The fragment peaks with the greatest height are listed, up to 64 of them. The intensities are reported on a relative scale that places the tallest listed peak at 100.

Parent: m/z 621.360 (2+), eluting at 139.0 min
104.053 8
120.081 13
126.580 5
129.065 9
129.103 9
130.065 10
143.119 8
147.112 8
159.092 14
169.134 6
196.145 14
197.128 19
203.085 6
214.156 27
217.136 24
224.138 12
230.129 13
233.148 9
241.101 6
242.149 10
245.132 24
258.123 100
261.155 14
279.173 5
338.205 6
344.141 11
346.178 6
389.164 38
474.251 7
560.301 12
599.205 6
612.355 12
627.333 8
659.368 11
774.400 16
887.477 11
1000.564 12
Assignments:
147.112 y1
261.155 y2
560.301 y5
659.368 y6
774.400 y7
887.477 y8
1000.564 y9
242.149 b2
129.103 y1-H2O
224.138 b2-H2O
338.205 b3-NH3
214.156 a2
612.355 precursor-H2O^2+
Best candidate: QILLDVGLENK - 99%
Theoretical neutral mass: 1240.7027 Da
Stretches of unproven order: Q1-I2, G7-E9

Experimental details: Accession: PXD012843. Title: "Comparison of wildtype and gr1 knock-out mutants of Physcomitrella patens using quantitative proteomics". The sample was prepared from Physcomitrium patens. Digestion enzyme: trypsin. Instrument: Q Exactive (fragmentation by HCD).